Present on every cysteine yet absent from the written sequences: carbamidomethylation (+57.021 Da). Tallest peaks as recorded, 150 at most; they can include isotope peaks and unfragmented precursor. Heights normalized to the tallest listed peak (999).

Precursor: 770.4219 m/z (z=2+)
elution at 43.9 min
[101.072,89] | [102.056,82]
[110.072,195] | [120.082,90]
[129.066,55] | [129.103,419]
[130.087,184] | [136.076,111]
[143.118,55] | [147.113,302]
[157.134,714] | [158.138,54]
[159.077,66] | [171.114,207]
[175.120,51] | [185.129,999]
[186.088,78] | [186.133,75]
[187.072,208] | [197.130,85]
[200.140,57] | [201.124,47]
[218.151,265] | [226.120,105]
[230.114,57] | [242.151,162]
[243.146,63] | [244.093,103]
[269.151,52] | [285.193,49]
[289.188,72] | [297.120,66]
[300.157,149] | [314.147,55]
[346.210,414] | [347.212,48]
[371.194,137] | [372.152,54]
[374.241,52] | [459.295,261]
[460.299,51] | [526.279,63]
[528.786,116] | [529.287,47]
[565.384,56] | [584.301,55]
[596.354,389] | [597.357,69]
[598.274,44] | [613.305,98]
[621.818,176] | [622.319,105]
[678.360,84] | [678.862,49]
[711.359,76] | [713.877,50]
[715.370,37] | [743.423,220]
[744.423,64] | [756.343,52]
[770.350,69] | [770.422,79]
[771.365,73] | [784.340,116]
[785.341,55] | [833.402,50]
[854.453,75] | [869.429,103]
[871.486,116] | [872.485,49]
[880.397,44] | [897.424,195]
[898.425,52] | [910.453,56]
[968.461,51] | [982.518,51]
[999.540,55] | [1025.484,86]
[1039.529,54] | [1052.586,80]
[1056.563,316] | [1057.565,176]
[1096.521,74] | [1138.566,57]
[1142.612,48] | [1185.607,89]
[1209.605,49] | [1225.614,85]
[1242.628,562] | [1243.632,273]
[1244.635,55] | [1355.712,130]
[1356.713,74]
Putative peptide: IAIGEGQQFHLGAAK
Conf.: 0.99
Precursor mass error: +5.7 ppm
Explained intensity: 81%
Backbone bonds with an ion: 14 of 14
Organism: Equus caballus
Measured neutral mass: 1538.829 Da
Residues whose order the peaks leave open: none
Peak identities: 101.07: immonium Q; 102.06: immonium E; 110.07: immonium H; 120.08: immonium F; 129.07: int. GA; 129.10: y1-H2O; 130.09: y1-NH3; 143.12: int. IG-CO; 147.11: y1; 157.13: a2; 158.14: a2 M+1; 159.08: int. GE-CO; 171.11: int. IG; 185.13: b2; 186.09: int. GQ; 186.13: b2 M+1; 187.07: int. GE; 200.14: y2-H2O; 201.12: y2-NH3; 218.15: y2; 242.15: int. AIG; 244.09: int. GEG; 289.19: y3; 300.16: int. IGE; 314.15: int. GQQ; 346.21: y4; 347.21: y4 M+1; 371.19: int. AIGE; 372.15: int. GEGQ; 459.30: y5; 460.30: y5 M+1; 526.28: int. QFHL; 528.79: y10 2+; 529.29: y10 2+ M+1; 584.30: y11-H2O 2+; 596.35: y6; 597.36: y6 M+1; 613.31: y12-NH3 2+; 621.82: y12 2+; 622.32: y12 2+ M+1; 678.36: y13 2+; 678.86: y13 2+ M+1; 713.88: y14 2+; 743.42: y7; 744.42: y7 M+1; 770.42: precursor 2+; 854.45: y8-NH3; 871.49: y8; 872.49: y8 M+1; 982.52: y9-NH3; 999.54: y9; 1039.53: y10-NH3; 1056.56: y10; 1057.57: y10 M+1; 1185.61: y11; 1242.63: y12; 1243.63: y12 M+1; 1244.64: y12 M+2; 1355.71: y13; 1356.71: y13 M+1
Likely co-fragmented peptide: RIPVVTQGSNVQSLTQDDGVAK [z=3] - 374.24: y4; 565.38: b5; 833.40: y8; 1052.59: b10

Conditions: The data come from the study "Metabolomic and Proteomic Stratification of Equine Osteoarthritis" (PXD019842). Species: Equus caballus. Enzyme used for proteolysis: trypsin. Data were collected on Q Exactive.